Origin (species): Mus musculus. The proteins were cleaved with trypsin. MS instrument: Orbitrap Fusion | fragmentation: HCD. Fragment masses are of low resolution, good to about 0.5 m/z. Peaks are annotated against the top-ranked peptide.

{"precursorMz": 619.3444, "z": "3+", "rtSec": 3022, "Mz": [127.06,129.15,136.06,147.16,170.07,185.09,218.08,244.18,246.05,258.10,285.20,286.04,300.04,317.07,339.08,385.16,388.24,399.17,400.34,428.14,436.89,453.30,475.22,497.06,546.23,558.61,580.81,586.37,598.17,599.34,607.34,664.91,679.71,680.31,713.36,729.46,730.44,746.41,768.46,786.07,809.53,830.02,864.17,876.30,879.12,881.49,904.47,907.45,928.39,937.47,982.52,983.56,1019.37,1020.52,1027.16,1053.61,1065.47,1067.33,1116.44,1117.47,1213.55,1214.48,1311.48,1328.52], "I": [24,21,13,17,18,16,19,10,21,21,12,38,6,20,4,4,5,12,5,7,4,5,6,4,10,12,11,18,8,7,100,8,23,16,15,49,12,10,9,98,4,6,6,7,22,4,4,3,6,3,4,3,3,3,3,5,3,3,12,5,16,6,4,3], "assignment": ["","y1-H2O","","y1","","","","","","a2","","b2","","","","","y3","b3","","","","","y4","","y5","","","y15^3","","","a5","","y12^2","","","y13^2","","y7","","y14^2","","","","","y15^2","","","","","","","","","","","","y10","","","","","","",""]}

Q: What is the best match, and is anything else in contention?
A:
* VWLVHRDGFSLASQLK, secure, 99%

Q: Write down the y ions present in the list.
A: y1, y3, y4, y5, y7, y10, y12, y13, y14 and y15.